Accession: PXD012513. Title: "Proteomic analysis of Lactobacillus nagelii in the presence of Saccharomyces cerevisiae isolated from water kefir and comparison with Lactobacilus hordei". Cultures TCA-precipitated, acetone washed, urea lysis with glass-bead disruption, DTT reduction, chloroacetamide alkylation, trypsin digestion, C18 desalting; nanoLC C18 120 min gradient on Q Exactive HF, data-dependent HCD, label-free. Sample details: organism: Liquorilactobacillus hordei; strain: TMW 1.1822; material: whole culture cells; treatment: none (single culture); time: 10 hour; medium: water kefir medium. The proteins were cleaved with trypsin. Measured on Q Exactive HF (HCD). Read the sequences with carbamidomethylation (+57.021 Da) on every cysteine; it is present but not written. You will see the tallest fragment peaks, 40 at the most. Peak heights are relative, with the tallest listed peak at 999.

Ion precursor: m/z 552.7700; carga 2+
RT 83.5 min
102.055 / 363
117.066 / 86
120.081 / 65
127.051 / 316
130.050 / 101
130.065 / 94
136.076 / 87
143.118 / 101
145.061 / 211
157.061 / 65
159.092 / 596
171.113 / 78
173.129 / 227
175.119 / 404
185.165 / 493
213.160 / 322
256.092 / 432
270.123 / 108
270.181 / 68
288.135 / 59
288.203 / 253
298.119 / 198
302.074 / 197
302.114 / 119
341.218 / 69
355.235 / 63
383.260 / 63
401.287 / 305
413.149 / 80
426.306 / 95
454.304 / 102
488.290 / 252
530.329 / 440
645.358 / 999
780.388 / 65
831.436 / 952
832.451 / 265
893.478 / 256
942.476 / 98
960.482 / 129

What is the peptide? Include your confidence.
GSEWDEILR (99%)

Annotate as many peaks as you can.
102.055: immonium E, 117.066: a2+, 127.051: b2-H2O+, 145.061: b2+, 159.092: immonium W, 175.119: y1+, 256.092: b3-H2O+, 288.203: y2+, 302.114: internal WD, 401.287: y3+, 530.329: y4+, 645.358: y5+, 831.436: y6+, 942.476: y7-H2O+, 960.482: y7+

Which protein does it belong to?
Cell division protein DivIVA (BSQ49_07445, A0A3Q8CYT3, Liquorilactobacillus hordei), residues 156 to 164.

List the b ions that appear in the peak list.
b2.